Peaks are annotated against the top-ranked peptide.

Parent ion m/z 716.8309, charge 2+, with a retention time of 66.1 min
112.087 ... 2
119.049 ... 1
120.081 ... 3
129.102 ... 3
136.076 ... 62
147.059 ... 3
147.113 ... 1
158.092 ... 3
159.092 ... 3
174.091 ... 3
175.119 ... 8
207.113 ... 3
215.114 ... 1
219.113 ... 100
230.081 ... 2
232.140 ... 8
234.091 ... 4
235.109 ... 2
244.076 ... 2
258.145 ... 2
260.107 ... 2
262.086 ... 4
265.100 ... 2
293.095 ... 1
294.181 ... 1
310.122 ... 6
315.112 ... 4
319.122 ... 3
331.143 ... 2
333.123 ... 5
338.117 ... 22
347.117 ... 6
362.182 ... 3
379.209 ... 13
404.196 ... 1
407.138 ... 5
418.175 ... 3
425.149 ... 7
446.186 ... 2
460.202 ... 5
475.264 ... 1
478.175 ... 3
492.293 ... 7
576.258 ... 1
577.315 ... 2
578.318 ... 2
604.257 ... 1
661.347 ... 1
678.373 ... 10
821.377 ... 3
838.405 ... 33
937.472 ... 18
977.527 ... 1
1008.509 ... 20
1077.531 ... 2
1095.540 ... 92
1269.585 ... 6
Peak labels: y_1 +R at 175.119, y_2 +G at 232.140, y_3 +F at 379.209, y_4 +L at 492.293, y_5 +W at 678.373, y_6 +C(cam) at 838.405, y_7 +V at 937.472, y_8 +A at 1008.509, y_9 +S at 1095.540, b_2 +(carb)-YM at 338.117, b_3 +S at 425.149, y_1-NH3 at 158.092, y_2-NH3 at 215.114, y_3-NH3 at 362.182, y_4-NH3 at 475.264, y_5-NH3 at 661.347, y_6-NH3 at 821.377, y_9-H2O at 1077.531, b_3-H2O at 407.138, b_4-H2O at 478.175, a_2 at 310.122, int(SAV) at 258.145, int(VC(cam)) at 260.107, int(C(cam)W-CO) at 319.122, int(AVC(cam)) at 331.143, int(C(cam)W) at 347.117, int(SAVC(cam)) at 418.175, int(VC(cam)W) at 446.186, int(C(cam)WL) at 460.202, immonium R-NH3 at 112.087, immonium F at 120.081, immonium Y at 136.076, immonium W at 159.092
Matches: {"(carb)-YMSAVC(cam)WLFGR": 0.99}
Molecular formula: C65H93N17O16S2; Monoisotopic mass: 1431.6428 Da; Error: +3.1 ppm; Intensity explained: 70%; From protein: Sialate O-acetylesterase (SIAE, Q9HAT2); Location: 191-201; Taxon: Homo sapiens; Precursor neutral mass: 1431.647 Da

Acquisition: Sample source (organism): Homo sapiens. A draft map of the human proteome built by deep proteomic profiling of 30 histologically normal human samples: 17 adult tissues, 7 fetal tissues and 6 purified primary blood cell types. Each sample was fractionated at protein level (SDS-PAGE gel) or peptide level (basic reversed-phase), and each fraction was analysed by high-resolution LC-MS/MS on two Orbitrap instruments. Experimental condition: clinical group: histologically normal; time: adult; material: heart; extract: SDS-PAGE gel protein fractionation; method: gel fractionation, LTQ Orbitrap Velos; fraction: 17. Digested with trypsin. Acquired with HCD fragmentation.